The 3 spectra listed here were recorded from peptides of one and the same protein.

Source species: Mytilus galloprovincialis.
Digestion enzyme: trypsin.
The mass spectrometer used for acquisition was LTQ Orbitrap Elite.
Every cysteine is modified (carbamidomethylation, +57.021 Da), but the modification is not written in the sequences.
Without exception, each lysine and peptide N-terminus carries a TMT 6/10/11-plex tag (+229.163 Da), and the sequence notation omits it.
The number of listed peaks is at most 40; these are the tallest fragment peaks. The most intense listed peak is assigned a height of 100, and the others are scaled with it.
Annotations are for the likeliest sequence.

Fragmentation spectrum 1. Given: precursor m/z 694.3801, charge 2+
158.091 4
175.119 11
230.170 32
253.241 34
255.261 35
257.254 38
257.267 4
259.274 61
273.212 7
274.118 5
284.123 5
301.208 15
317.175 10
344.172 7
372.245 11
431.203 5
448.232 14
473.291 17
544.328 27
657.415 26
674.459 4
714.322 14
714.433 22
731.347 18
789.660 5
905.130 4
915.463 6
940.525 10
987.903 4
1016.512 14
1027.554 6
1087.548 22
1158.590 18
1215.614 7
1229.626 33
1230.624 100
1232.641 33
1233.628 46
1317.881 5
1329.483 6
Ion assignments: y1-17 (158.091); y1 (175.119); intact tag (230.170); a1 (273.212); int GPE (284.123); b1 (301.208); y2-17 (344.172); b2 (372.245); y3-17 (431.203); y3 (448.232); b3 (473.291); b4 (544.328); b5 (657.415); y6-17 (714.322); b6 (714.433); y6 (731.347); y8 (915.463); b8 (940.525); y9 (1016.512); b9 (1027.554); y10 (1087.548)
Proposed sequence: AATAIGPESWR (99%)

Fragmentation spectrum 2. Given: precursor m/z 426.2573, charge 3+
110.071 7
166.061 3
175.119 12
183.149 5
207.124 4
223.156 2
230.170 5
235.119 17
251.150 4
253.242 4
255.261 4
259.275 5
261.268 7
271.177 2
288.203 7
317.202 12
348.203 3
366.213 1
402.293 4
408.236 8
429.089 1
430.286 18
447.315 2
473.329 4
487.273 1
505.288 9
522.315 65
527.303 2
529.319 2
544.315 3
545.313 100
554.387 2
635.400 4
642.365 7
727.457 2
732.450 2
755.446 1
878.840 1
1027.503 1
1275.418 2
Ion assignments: imm(H) (110.071); y1 (175.119); int PH-28 (207.124); int HL-28 (223.156); intact tag (230.170); int PH (235.119); int HL (251.150); y2-17 (271.177); y2 (288.203); b1 (317.202); int LPH (348.203); a2 (402.293); y3-17 (408.236); b2 (430.286); y4-17 (505.288); y4 (522.315); b3-18 (527.303); b3 (545.313); y5 (635.400); b4 (642.365); a5 (727.457); y6 (732.450); b5 (755.446)
Proposed sequence: SLDPLPHLR (99%)

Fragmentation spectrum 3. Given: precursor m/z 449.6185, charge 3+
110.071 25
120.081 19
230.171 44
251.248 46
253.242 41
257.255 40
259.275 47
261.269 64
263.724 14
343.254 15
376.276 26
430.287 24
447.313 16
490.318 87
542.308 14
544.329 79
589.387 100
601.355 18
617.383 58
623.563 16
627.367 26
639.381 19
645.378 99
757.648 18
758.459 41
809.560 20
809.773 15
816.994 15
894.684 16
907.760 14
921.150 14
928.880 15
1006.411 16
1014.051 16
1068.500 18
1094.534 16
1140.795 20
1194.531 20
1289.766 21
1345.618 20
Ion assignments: intact tag (230.171); b1 (343.254); y1 (376.276); b2 (430.287); y2 (490.318); b3 (544.329); y3 (589.387); a4 (617.383); b4-18 (627.367); b4 (645.378); b5 (758.459)
Proposed sequence: LSNTIVNK (99%)

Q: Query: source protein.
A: Uncharacterized protein (MGAL_10B086824, A0A8B6F9D5).

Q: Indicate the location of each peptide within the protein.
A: AATAIGPESWR (6-16), LSNTIVNK (25-32), SLDPLPHLR (42-50).

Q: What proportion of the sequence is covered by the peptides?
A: The protein has 159 residues and they cover 28 of them (18%).